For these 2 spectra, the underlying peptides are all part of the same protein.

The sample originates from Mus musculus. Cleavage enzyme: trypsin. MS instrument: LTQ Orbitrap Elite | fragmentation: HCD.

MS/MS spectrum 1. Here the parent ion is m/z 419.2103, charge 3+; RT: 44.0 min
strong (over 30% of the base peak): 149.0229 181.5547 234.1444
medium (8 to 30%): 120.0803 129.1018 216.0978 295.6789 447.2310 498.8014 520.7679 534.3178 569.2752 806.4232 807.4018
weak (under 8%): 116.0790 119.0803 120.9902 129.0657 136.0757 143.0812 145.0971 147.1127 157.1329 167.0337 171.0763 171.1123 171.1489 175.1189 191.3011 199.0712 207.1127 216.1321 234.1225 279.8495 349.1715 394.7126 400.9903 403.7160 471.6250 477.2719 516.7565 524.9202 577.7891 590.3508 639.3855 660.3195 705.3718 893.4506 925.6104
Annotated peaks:
- 147.11: y1
- 234.14: y2
- 349.17: y3
- 477.27: y4
- 590.35: y5
- 295.68: y5²⁺
- 705.37: y6
- 806.42: y7
- 403.72: y7²⁺
- 893.45: y8
- 447.23: y8²⁺
- 520.77: y9²⁺
- 577.79: y10²⁺
- 216.10: b2
- 129.10: y1-H2O
- 216.13: y2-H2O
- 394.71: y7-H2O²⁺
- 569.28: y10-NH3²⁺
- 199.07: b2-NH3
- 120.08: immonium F
Best match: TNFSTDIKDSK (high)

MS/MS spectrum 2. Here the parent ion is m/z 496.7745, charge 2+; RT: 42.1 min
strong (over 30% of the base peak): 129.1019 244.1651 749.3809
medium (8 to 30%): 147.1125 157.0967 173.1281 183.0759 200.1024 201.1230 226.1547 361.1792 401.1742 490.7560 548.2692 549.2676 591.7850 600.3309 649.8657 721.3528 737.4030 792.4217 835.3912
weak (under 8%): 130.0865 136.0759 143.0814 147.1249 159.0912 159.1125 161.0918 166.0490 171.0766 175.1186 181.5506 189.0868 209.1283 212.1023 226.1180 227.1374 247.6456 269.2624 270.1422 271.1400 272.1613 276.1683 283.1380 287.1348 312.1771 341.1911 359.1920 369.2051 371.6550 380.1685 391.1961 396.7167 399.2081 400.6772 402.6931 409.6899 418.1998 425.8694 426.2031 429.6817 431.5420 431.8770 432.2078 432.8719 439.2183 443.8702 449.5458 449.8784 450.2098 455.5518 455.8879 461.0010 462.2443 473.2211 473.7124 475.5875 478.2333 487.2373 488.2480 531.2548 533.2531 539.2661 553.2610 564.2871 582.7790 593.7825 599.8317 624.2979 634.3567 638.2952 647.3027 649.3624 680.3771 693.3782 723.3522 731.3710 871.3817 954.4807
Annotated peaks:
- 147.11: y1
- 244.17: y2
- 792.42: y7
- 396.72: y7²⁺
- 201.12: b2
- 272.16: b3
- 359.19: b4
- 634.36: b6
- 749.38: b7
- 129.10: y1-H2O
- 130.09: y1-NH3
- 226.15: y2-H2O
- 227.14: y2-NH3
- 488.25: b5-H2O
- 731.37: b7-H2O
- 173.13: a2
- 391.20: int FKD
Best match: SIASFKDPK (high)

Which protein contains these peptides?
Plastin-2 (Lcp1, Q61233).

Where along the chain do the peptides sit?
TNFSTDIKDSK (287-297), SIASFKDPK (537-545).

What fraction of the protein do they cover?
A total of 20 of 627 residues (3%).